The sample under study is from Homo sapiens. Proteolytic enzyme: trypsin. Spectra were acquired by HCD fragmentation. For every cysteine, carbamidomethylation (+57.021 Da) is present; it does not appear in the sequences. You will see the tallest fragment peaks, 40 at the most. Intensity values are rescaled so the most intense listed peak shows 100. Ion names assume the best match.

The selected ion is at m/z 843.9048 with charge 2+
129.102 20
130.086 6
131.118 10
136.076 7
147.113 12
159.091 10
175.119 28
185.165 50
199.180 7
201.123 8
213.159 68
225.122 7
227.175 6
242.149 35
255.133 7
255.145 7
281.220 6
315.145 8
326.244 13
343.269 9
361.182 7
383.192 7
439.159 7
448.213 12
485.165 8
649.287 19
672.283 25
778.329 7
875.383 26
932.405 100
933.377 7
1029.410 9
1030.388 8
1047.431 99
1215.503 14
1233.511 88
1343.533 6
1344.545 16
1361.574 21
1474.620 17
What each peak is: 175.12 y1 | 361.18 y3 | 448.21 y4 | 649.29 y6 | 778.33 y7 | 875.38 y8 | 932.41 y9 | 1047.43 y10 | 1233.51 y11 | 1361.57 y12 | 213.16 b2 | 326.24 b3 | 1215.50 y11-H2O | 1344.55 y12-NH3 | 672.28 y12-H2O++ | 185.17 a2 | 199.18 int(II-CO) | 227.18 int(II) | 242.15 int(IQ) | 315.15 int(QW) | 159.09 imm. W
Ranking:
1. VIIQWN[+0.9840]GPESNSGER: 0.99
Mods: deamidation on N6 | Error: -3.5 ppm | Share of listed intensity explained: 80% | Precursor neutral mass: 1685.795 Da